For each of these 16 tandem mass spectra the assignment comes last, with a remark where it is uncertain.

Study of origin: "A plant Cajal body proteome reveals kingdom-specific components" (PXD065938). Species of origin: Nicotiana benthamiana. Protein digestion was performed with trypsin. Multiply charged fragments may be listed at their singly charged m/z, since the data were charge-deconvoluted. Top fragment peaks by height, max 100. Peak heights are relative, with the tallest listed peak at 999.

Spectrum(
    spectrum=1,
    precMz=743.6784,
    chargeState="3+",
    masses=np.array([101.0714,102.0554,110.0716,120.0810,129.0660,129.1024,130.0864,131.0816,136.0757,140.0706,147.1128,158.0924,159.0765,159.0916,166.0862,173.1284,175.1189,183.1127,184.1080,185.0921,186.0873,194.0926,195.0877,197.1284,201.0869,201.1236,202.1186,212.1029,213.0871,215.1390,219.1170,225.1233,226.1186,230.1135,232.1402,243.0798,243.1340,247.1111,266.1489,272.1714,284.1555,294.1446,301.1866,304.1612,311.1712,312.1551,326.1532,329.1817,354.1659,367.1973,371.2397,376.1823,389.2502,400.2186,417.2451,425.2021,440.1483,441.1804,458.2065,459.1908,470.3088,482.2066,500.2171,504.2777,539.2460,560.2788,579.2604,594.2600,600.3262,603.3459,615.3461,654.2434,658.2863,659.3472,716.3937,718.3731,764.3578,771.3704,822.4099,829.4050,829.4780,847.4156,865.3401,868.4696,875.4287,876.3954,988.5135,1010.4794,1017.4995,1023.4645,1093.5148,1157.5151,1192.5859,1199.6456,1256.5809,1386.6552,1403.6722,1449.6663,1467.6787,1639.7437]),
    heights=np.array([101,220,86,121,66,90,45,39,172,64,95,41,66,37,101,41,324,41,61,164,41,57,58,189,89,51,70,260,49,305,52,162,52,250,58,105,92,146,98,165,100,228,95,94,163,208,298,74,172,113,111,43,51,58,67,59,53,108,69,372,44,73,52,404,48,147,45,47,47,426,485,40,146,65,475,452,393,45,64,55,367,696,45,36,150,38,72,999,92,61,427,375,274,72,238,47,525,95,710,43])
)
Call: ELEAFDQQNHGPVPQYNDK (90%)
Backbone bonds with an ion: 7 of 18
Residues the ladder does not order: E1-L2, E3-F5, D6-H10, G11-V13, P14-Q15, N17-D18
What each peak is: 764.3578 (y6), 215.1390 (a2), 102.0554 (a1), 354.1659 (b3-H2O), 136.0757 (immonium Y), 225.1233 (b2-H2O), 120.0810 (immonium F), 101.0714 (immonium Q), 147.1128 (y1), 243.1340 (b2), 1017.4995 (y9), 129.1024 (y1-H2O), 110.0716 (immonium H), 425.2021 (b4-H2O), 539.2460 (y4), 130.0864 (y1-NH3), 1639.7437 (y14), 376.1823 (y3)

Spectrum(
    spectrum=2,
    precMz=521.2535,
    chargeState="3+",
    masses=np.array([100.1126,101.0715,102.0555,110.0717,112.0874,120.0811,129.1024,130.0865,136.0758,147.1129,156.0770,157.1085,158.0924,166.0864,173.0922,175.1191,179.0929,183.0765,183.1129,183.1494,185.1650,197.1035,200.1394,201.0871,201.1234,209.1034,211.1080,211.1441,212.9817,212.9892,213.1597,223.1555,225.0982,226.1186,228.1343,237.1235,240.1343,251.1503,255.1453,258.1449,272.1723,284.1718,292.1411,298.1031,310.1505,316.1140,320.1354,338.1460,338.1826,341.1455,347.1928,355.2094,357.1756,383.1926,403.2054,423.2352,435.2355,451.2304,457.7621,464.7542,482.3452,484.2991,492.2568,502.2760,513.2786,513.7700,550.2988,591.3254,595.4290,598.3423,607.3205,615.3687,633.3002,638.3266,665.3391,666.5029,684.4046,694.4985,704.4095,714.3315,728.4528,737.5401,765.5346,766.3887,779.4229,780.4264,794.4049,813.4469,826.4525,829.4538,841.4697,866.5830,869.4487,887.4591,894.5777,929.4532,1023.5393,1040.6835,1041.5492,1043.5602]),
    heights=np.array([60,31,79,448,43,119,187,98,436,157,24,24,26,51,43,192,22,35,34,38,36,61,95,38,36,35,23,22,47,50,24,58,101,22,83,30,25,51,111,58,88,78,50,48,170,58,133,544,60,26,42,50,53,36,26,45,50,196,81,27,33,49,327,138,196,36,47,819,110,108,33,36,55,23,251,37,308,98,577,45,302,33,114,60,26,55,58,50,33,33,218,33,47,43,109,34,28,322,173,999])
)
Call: NDKFQYTYFAHK (98%)
Backbone bonds with an ion: 7 of 11
Residues the ladder does not order: N1-Q5
What each peak is: 110.0717 (immonium H), 136.0758 (immonium Y), 665.3391 (y5), 129.1024 (y1-H2O), 147.1129 (y1), 502.2760 (y4), 120.0811 (immonium F), 130.0865 (y1-NH3), 284.1718 (y2), 766.3887 (y6), 338.1826 (y3-NH3), 633.3002 (b5), 355.2094 (y3), 929.4532 (y7), 101.0715 (immonium Q), 341.1455 (b3-NH3)

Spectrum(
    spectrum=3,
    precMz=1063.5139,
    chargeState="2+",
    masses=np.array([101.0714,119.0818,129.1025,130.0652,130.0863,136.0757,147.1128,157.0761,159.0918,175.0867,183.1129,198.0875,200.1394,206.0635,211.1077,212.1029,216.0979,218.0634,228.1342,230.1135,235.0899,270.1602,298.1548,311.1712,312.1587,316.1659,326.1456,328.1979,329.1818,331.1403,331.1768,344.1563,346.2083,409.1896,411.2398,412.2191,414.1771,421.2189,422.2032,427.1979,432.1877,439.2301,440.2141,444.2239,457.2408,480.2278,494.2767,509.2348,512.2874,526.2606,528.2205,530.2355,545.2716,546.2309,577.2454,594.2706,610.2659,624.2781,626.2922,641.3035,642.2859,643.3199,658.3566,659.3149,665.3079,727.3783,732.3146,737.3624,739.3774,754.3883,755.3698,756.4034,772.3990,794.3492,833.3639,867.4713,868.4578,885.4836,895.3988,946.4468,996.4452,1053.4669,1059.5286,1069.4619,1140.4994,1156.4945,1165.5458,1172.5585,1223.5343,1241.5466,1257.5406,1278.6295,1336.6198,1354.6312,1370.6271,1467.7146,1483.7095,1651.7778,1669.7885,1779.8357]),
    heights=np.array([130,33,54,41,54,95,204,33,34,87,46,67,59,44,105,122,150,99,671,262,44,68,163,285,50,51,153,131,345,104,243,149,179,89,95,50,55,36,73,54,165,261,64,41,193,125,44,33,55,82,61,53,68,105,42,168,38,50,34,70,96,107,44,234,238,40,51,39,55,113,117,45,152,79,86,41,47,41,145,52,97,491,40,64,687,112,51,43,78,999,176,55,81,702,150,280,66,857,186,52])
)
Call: unassigned

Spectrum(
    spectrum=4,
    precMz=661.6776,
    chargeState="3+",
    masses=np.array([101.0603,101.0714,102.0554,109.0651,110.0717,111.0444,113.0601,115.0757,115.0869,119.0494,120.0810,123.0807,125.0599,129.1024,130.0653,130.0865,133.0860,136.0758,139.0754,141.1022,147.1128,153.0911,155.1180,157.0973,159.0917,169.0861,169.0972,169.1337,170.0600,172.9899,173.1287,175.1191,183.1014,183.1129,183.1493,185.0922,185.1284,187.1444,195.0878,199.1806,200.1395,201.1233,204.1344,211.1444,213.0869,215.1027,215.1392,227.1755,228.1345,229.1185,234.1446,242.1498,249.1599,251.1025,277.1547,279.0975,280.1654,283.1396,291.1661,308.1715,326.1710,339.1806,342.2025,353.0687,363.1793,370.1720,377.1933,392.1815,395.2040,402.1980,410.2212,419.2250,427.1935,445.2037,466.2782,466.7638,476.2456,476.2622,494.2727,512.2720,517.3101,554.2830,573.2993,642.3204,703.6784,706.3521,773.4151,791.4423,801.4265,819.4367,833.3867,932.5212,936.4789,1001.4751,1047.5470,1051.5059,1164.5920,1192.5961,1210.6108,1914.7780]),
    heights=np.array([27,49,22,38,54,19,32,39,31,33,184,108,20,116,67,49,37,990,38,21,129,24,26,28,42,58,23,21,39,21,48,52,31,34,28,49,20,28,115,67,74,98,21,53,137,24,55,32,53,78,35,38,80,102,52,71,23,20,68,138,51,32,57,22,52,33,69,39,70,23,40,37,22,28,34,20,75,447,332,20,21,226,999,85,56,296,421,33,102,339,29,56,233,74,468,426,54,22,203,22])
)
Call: no confident match

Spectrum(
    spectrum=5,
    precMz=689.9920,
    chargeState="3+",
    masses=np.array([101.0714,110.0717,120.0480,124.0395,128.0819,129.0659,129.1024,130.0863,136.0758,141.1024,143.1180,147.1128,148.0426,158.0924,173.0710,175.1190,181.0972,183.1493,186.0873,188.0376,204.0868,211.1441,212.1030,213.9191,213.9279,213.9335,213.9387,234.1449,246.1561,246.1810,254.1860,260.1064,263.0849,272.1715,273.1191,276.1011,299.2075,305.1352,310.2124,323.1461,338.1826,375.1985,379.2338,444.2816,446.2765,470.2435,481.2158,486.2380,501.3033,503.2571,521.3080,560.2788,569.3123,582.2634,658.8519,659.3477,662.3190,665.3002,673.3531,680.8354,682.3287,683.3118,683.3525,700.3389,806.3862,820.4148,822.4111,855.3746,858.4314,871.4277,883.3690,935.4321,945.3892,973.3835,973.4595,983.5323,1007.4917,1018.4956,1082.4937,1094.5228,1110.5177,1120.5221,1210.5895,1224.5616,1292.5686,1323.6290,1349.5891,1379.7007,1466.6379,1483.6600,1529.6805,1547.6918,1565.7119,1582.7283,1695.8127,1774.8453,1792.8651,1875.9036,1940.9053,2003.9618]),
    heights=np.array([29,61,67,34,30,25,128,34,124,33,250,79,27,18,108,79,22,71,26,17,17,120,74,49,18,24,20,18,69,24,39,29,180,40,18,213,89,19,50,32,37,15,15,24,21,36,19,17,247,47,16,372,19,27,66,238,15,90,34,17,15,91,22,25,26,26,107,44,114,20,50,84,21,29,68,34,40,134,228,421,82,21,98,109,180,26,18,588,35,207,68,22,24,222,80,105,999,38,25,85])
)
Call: AGM[Oxidation]PLVC[Carbamidomethyl]VNHDGQGDGPTVK (99%)
Backbone bonds with an ion: 15 of 19
Residues the ladder does not order: A1-G2, G12-Q13, G14-D15, P17-T18
What each peak is: 1792.8651 (y17), 501.3033 (y5), 1582.7283 (y15), 276.1011 (b3), 1483.6600 (y14), 129.1024 (y1-H2O), 858.4314 (y9), 1224.5616 (y12), 1774.8453 (y17-H2O), 1110.5177 (y11), 1695.8127 (y16), 147.1128 (y1), 212.1030 (b3-CH4SO), 973.4595 (y10), 110.0717 (immonium H), 310.2124 (internal PLV), 1875.9036 (y18-CH4SO), 470.2435 (internal PLVC[Carbamidomethyl]), 1466.6379 (y14-NH3), 673.3531 (y7), 130.0863 (y1-NH3), 101.0714 (a2), 1323.6290 (y13), 129.0659 (b2), 246.1810 (y2), 444.2816 (y4), 1565.7119 (y15-NH3), 683.3525 (internal PLVC[Carbamidomethyl]VN), 569.3123 (internal PLVC[Carbamidomethyl]V), 486.2380 (b5), 521.3080 (b6-CH4SO), 662.3190 (y13^2)

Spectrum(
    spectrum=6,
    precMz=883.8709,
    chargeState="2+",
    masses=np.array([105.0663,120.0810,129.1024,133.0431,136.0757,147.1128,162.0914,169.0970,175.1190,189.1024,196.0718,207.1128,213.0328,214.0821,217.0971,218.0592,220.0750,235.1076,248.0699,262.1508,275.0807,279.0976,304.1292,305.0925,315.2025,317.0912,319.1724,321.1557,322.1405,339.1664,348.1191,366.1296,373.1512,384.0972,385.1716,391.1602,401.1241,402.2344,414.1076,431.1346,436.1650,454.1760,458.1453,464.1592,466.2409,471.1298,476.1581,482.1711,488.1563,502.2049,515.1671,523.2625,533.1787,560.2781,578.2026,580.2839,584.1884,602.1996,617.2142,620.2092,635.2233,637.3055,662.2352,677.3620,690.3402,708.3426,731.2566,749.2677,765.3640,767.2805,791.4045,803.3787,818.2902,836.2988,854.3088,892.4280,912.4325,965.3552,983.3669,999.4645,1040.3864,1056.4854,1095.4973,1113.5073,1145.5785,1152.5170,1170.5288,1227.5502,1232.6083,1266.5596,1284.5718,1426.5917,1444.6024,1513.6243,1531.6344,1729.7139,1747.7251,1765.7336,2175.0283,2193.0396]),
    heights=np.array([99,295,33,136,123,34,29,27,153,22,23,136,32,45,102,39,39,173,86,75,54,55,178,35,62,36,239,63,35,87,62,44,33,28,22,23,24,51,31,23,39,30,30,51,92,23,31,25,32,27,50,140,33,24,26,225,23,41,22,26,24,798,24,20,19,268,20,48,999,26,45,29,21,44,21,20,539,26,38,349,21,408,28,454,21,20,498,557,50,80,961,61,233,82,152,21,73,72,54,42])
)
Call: unassigned

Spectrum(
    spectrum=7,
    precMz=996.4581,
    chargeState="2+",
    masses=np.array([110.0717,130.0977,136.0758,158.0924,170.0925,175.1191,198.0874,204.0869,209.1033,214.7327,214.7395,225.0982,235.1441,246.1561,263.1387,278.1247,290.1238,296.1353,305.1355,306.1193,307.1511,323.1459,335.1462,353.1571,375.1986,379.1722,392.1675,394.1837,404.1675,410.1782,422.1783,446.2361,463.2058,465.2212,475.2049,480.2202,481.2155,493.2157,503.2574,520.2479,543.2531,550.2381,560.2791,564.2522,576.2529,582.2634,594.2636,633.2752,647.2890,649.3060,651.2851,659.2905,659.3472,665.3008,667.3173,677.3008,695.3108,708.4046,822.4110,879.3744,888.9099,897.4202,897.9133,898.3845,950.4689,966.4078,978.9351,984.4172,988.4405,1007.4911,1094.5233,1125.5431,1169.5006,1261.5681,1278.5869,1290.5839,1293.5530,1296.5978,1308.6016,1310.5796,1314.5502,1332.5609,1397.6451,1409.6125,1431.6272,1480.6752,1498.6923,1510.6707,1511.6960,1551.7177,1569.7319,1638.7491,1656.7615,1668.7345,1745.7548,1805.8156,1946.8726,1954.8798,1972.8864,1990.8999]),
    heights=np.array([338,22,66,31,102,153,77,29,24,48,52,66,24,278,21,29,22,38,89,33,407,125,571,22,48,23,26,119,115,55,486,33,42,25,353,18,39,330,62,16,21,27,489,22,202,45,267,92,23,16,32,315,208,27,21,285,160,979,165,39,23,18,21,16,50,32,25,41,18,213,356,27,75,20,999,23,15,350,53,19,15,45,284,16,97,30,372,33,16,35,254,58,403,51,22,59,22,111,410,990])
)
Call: no reliable match

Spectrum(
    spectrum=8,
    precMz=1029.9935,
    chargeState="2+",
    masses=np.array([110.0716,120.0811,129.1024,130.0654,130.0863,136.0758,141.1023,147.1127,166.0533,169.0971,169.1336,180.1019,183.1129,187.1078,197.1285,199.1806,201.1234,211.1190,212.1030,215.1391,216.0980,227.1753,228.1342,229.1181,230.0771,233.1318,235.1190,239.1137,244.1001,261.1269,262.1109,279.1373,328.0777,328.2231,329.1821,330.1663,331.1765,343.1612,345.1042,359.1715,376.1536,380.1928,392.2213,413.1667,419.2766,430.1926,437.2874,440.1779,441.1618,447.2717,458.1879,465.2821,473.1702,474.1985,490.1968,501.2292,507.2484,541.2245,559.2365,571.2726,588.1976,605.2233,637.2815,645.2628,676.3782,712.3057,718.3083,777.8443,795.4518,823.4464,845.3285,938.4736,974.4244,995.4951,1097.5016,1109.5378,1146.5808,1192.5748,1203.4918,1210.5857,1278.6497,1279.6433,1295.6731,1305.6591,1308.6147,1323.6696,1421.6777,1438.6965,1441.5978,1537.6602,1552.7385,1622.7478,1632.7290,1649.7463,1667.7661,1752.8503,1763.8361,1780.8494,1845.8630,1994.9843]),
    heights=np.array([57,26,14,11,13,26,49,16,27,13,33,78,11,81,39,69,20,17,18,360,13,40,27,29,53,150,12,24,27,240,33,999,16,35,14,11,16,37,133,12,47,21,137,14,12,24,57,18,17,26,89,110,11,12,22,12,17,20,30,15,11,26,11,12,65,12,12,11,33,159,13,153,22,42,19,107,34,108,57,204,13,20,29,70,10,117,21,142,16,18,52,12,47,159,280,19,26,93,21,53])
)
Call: none found

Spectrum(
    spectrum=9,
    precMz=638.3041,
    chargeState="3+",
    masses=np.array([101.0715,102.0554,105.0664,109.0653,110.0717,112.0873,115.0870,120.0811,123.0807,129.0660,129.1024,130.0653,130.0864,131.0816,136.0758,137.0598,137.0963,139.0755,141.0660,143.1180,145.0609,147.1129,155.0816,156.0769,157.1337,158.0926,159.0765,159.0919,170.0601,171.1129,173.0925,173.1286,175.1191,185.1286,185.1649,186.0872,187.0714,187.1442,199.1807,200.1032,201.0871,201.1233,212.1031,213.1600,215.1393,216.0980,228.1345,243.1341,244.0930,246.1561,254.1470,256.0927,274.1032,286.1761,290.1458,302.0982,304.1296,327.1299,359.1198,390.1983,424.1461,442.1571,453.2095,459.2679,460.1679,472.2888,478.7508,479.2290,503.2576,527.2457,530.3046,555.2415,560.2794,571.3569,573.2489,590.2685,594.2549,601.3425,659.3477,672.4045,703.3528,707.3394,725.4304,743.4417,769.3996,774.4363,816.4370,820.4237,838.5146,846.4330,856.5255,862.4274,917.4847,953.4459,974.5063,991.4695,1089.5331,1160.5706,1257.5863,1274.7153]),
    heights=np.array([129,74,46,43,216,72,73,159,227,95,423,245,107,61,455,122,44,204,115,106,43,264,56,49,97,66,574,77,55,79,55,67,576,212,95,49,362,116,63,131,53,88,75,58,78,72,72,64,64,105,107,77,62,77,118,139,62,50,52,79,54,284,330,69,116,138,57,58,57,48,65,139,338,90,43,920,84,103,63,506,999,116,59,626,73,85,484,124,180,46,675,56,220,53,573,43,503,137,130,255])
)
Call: unassigned

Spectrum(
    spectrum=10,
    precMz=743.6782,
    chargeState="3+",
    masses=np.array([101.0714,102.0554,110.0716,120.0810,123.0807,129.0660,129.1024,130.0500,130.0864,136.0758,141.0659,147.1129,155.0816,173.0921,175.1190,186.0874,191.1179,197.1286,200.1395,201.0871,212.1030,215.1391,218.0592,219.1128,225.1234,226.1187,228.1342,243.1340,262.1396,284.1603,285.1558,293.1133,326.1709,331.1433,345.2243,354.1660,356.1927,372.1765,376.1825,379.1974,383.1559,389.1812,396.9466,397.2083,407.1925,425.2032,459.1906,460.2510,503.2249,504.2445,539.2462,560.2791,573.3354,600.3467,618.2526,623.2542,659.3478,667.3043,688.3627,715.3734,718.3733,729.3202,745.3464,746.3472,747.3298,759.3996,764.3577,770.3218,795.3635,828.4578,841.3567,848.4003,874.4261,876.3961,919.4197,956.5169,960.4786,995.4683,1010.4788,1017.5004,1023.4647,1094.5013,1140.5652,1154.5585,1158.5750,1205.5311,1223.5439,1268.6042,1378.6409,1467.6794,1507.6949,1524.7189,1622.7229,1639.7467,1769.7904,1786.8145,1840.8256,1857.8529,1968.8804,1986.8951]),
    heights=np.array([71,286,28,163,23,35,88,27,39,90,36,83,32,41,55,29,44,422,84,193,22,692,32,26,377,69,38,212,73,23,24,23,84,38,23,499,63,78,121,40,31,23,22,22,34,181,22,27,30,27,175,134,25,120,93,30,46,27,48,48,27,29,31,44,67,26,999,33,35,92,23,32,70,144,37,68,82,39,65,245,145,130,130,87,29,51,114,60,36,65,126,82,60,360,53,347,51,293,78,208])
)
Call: ELEAFDQQNHGPVPQYNDK (99%)
Backbone bonds with an ion: 15 of 18
Residues the ladder does not order: E1-L2, P12-V13
What each peak is: 764.3577 (y6), 215.1391 (a2), 354.1660 (b3-H2O), 197.1286 (internal PV), 225.1234 (b2-H2O), 1639.7467 (y14), 1786.8145 (y15), 1857.8529 (y16), 102.0554 (a1), 1017.5004 (y9), 243.1340 (b2), 1986.8951 (y17), 201.0871 (internal EA), 425.2032 (b4-H2O), 539.2462 (y4), 120.0810 (immonium F), 1507.6949 (y13-NH3), 376.1825 (y3), 618.2526 (internal PQYND), 136.0758 (immonium Y), 129.1024 (y1-H2O), 1154.5585 (y10), 147.1129 (y1), 960.4786 (y8), 1524.7189 (y13), 1968.8804 (y17-H2O), 372.1765 (b3), 262.1396 (y2), 101.0714 (immonium Q), 226.1187 (internal PQ), 747.3298 (y6-NH3), 1268.6042 (y11), 1622.7229 (y14-NH3), 1769.7904 (y15-NH3), 1840.8256 (y16-NH3), 746.3472 (y6-H2O), 191.1179 (internal AF-CO), 173.0921 (internal EA-CO), 130.0864 (y1-NH3), 1378.6409 (y12-H2O), 155.0816 (internal GP), 503.2249 (internal PQYN), 110.0716 (immonium H), 667.3043 (y5), 219.1128 (internal AF), 389.1812 (internal PQY)

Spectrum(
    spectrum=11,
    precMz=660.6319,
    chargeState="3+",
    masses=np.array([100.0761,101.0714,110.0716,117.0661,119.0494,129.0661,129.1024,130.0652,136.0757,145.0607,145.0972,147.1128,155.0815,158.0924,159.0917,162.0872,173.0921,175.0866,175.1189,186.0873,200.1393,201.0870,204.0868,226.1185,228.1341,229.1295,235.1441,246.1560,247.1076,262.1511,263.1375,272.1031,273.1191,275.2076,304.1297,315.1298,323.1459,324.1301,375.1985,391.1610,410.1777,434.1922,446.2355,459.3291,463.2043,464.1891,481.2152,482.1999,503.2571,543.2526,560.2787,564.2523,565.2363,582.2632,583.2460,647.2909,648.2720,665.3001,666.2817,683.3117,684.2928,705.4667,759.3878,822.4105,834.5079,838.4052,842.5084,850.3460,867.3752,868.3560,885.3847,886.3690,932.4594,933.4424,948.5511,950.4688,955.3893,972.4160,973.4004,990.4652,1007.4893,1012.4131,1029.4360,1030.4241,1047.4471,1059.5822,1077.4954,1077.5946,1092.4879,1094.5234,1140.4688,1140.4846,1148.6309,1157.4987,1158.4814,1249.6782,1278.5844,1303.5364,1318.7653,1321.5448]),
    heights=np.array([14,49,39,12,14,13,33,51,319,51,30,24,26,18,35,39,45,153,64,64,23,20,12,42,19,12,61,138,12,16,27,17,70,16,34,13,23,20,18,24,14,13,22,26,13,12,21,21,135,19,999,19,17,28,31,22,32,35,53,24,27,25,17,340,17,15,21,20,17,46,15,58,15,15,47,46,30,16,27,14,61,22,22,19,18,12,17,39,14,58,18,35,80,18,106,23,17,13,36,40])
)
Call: unknown

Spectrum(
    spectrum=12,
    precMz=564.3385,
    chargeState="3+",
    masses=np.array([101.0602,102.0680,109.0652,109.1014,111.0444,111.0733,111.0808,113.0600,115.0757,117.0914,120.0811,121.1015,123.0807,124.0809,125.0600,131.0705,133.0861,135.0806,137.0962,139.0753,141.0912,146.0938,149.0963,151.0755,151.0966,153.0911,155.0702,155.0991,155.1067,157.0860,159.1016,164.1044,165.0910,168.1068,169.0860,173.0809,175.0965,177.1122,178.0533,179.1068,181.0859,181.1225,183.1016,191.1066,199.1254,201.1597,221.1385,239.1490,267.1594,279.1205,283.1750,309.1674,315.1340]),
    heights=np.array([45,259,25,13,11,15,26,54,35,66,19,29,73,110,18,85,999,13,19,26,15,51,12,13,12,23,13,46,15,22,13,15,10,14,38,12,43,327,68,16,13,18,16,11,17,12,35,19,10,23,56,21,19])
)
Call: unassigned

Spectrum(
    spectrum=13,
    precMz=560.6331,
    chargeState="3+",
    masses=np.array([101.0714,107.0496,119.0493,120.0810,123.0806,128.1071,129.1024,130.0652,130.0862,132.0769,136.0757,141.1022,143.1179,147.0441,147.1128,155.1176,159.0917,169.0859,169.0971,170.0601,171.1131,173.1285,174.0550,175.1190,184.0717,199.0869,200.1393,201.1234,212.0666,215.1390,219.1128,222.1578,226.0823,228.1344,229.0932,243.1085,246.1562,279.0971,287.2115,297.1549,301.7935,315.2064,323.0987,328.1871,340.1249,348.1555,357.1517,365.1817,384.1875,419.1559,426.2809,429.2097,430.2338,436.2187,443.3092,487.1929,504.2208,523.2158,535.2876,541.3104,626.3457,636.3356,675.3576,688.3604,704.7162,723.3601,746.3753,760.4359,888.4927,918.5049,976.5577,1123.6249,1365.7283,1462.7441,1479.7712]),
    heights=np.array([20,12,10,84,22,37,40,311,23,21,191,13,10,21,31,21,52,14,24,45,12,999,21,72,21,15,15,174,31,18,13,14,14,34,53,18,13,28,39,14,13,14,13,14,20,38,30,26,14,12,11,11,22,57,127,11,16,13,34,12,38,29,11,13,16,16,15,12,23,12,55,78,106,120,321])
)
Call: unknown

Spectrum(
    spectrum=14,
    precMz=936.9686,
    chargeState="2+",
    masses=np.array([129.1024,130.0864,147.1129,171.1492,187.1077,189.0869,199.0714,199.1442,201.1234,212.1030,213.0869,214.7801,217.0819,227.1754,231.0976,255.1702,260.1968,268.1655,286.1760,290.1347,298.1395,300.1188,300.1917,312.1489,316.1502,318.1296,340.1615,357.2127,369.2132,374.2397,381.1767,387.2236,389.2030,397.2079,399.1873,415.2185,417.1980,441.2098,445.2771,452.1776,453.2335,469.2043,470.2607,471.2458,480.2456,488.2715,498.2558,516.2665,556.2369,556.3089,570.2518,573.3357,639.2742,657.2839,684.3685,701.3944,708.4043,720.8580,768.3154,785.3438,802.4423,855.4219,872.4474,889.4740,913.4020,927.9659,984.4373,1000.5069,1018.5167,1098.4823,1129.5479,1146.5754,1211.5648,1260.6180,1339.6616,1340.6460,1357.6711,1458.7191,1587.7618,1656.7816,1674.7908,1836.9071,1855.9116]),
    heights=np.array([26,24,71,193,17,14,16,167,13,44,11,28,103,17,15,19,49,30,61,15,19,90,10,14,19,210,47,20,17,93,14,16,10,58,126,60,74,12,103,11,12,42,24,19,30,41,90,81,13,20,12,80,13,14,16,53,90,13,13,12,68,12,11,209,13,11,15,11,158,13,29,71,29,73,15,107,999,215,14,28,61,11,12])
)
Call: no reliable match

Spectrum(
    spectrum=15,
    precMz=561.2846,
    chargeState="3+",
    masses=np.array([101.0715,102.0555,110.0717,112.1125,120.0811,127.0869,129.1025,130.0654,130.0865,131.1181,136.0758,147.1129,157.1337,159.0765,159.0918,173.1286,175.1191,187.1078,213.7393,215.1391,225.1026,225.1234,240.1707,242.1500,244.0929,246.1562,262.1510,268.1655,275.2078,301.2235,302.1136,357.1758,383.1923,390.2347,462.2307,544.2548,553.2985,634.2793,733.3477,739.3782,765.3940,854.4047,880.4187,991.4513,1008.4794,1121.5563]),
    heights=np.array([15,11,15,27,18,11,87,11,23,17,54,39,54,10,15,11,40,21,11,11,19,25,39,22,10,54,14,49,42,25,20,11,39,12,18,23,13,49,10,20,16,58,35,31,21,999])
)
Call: unidentified

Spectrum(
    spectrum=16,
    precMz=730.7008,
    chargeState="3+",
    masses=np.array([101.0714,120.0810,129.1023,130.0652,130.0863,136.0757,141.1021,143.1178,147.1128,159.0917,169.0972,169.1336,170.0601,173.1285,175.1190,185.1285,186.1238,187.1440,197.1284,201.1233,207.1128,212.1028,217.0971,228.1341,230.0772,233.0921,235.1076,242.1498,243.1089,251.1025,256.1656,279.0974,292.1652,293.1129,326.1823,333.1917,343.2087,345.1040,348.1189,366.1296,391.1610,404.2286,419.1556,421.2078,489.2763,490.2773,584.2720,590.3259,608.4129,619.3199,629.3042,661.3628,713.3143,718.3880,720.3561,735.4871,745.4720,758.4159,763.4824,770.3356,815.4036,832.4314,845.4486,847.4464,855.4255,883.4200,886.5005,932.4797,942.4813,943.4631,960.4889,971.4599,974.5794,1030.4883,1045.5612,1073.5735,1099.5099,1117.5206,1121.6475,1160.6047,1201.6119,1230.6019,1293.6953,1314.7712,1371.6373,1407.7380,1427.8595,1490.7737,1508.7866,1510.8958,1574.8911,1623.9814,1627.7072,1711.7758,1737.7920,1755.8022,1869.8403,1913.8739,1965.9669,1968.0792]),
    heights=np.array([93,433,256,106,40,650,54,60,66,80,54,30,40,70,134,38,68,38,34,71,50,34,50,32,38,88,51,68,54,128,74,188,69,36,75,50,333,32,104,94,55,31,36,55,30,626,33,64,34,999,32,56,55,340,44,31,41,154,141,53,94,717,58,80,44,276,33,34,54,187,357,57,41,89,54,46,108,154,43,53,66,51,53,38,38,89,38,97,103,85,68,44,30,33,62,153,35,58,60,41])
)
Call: YKEYEGIFSLQNVEFPAR (99%)
Backbone bonds with an ion: 15 of 17
Residues the ladder does not order: Y1-K2, P16-A17
What each peak is: 619.3199 (y5), 832.4314 (y7), 136.0757 (immonium Y), 490.2773 (y4), 120.0810 (immonium F), 960.4889 (y8), 718.3880 (y6), 343.2087 (y3), 883.4200 (b7), 943.4631 (y8-NH3), 1117.5206 (b9), 175.1190 (y1), 1099.5099 (b9-H2O), 815.4036 (y7-NH3), 101.0714 (immonium Q), 1030.4883 (b8), 326.1823 (y3-NH3), 201.1233 (internal SL), 173.1285 (internal SL-CO), 292.1652 (b2), 242.1498 (internal LQ), 421.2078 (b3), 713.3143 (b5), 243.1089 (internal QN), 942.4813 (y8-H2O), 141.1021 (internal PA-CO), 169.0972 (internal PA), 1160.6047 (y10), 770.3356 (b6), 1230.6019 (b10), 235.1076 (internal FS), 207.1128 (internal FS-CO), 217.0971 (internal FS-H2O), 1073.5735 (y9), 855.4255 (a7), 293.1129 (internal EY), 584.2720 (b4)